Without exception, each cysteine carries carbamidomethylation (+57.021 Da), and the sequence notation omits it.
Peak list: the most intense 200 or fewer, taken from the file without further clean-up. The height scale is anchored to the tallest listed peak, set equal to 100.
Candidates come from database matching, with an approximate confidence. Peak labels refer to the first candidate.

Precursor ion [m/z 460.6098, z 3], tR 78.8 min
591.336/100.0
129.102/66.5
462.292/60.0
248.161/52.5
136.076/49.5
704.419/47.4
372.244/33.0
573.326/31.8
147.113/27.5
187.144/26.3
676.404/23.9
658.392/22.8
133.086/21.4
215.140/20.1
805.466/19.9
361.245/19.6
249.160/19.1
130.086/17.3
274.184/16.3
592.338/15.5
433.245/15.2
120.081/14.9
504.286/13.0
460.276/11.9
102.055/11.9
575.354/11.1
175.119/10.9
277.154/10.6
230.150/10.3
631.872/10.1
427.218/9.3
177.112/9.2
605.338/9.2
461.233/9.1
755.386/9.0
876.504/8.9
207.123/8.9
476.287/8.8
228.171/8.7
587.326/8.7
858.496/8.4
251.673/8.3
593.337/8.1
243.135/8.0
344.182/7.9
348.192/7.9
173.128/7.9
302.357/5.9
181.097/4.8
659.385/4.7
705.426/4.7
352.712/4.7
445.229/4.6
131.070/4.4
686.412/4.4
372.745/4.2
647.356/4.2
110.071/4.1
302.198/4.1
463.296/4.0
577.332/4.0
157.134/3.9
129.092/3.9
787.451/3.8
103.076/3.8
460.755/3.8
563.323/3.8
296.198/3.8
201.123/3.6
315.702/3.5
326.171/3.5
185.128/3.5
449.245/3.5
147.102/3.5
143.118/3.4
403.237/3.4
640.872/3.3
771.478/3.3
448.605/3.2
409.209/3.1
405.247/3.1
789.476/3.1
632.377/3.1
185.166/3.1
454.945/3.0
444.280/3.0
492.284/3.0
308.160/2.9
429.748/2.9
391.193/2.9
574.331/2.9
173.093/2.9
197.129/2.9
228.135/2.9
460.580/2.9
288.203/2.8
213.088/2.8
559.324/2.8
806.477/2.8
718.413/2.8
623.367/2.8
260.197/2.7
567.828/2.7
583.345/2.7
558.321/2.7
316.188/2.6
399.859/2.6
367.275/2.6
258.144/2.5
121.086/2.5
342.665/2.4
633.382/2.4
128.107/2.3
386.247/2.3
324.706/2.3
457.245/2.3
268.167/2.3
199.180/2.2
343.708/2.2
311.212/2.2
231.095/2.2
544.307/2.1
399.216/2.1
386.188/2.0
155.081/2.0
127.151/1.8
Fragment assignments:
| m/z | ion |
|---|---|
| 102.06 | E immonium |
| 129.10 | y_1-H2O |
| 130.09 | y_1-NH3 |
| 136.08 | Y immonium |
| 147.11 | y_1 |
| 155.08 | int AT-H2O |
| 157.13 | int LA-CO |
| 173.09 | int AT |
| 185.13 | int LA |
| 187.14 | int TL-CO |
| 197.13 | int TL-H2O |
| 213.09 | int ET-H2O |
| 215.14 | int TL |
| 228.17 | b_2 |
| 230.15 | y_2-H2O |
| 231.10 | int ET |
| 243.14 | int LE |
| 248.16 | y_2 |
| 249.16 | int YL-CO |
| 277.15 | int YL |
| 316.19 | int TLT |
| 326.17 | int TLE-H2O |
| 343.71 | y_6-H2O 2+ |
| 344.18 | int TLE |
| 348.19 | int YLA |
| 352.71 | y_6 2+ |
| 361.25 | y_3 |
| 403.24 | y_7 2+ |
| 405.25 | int KYL |
| 429.75 | y_8-H2O 2+ |
| 444.28 | y_4-H2O |
| 445.23 | int TLET |
| 462.29 | y_4 |
| 463.30 | y_4 13C |
| 476.29 | int KYLA |
| 567.83 | y_10-H2O 2+ |
| 573.33 | y_5-H2O |
| 574.33 | y_5-H2O 13C |
| 575.35 | b_5 |
| 591.34 | y_5 |
| 592.34 | y_5 13C |
| 593.34 | y_5 13C2 |
| 631.87 | y_11-H2O 2+ |
| 632.38 | y_11-H2O 2+ 13C |
| 640.87 | y_11 2+ |
| 658.39 | b_6-H2O |
| 676.40 | b_6 |
| 686.41 | y_6-H2O |
| 704.42 | y_6 |
| 705.43 | y_6 13C |
| 771.48 | b_7-H2O |
| 787.45 | y_7-H2O |
| 805.47 | y_7 |
| 858.50 | y_8-H2O |
| 876.50 | y_8 |
Candidates, best first: {"VKYLATLETLTK": 0.99}
Molecular formula: C64H110N14O19
Calculated mass: 1378.8072 Da
Mass error: +0.3 ppm
Bonds covered: 10 of 11
Source protein: Tyrosine-protein kinase JAK1 (JAK1, P23458)
Protein positions: 268-279
Observed mass: 1378.808 Da
Order taken from the database: Y3-L4

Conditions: The material is from Homo sapiens. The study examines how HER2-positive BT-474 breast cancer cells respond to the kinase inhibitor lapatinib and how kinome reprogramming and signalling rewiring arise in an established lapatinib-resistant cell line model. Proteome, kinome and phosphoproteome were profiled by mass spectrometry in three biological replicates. Conditions of this sample: material: cultured breast cancer cells. The protease here was trypsin. The spectra were recorded with HCD fragmentation.